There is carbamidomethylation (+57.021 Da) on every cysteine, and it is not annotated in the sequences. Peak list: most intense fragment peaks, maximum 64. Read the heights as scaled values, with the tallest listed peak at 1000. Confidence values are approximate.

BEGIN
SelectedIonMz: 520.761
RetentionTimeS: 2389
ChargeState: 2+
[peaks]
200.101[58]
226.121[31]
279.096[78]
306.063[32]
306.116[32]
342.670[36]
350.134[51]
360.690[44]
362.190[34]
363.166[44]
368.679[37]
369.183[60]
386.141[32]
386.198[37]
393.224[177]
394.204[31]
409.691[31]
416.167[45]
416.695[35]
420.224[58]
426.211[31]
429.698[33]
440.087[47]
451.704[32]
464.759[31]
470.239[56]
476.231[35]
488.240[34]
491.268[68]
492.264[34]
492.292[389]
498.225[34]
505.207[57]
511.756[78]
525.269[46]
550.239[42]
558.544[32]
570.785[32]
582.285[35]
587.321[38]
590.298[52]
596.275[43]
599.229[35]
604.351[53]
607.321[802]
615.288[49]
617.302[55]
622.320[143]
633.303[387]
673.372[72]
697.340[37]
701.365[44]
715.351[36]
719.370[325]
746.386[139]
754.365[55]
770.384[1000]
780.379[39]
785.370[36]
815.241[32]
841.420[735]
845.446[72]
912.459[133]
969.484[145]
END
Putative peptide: AGAAYDVFAR
Reliability: almost certain
Other contenders: none
Modifications: none | Formula: C47H69N13O14 | Monoisotopic mass: 1039.5087 Da | Intensity explained: 56% | Bonds covered: 7 of 9 | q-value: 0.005 | Observed mass: 1039.507 Da | Stretches of unproven order: F8-R10
What each peak is: {"393.22": "y3", "492.29": "y4", "607.32": "y5", "770.38": "y6", "841.42": "y7", "912.46": "y8", "969.48": "y9", "200.10": "b3", "590.30": "y5-NH3", "476.23": "y9-H2O++", "511.76": "precursor-H2O++", "279.10": "internal YD", "350.13": "internal AYD", "363.17": "internal GAAY"}

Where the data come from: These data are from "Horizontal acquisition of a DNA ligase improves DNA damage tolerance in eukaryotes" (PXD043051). Sample: Adineta vaga. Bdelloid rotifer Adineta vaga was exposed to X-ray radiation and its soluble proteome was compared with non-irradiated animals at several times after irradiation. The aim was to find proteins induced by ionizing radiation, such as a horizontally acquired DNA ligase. Conditions of this sample: material: whole animal soluble protein extract. Cleavage enzyme: trypsin. Measurements were performed with timsTOF Pro as the instrument.